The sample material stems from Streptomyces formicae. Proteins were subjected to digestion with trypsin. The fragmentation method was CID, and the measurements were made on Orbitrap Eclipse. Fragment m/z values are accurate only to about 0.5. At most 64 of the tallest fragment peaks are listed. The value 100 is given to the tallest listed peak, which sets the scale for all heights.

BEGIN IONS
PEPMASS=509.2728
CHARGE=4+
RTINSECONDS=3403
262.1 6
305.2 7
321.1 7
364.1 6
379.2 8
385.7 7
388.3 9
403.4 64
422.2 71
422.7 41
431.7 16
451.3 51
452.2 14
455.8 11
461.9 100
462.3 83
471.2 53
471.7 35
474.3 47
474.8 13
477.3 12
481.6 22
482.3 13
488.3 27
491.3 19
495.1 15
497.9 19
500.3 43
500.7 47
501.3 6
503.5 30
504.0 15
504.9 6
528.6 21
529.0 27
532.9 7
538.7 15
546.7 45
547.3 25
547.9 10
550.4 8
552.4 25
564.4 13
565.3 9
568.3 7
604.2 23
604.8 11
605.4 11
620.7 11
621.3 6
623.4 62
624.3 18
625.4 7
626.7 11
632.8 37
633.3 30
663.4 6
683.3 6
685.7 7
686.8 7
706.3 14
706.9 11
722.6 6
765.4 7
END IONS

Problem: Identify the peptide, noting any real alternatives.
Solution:
  [TMTpro]-RPFSYHDGFDGK[TMTpro] | probable, 95%

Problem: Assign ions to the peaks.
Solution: 451.3 -> y1, 623.4 -> y3, 385.7 -> y4²⁺, 471.7 -> y6²⁺, 546.7 -> b6²⁺, 604.2 -> b7²⁺, 403.4 -> b7³⁺, 632.8 -> b8²⁺, 706.3 -> b9²⁺, 452.2 -> y1 isotope, 624.3 -> y3 isotope

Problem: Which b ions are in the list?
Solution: b6, b7, b8 and b9.

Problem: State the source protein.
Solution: Deferrochelatase (KY5_3984, A0A291QBJ7), residues 339 to 350.

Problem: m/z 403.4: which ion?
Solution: m/z 403.4 is due to b7³⁺, that is, the first 7 residues (RPFSYHD), charge 3+.

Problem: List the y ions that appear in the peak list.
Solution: y1, y3, y4 and y6.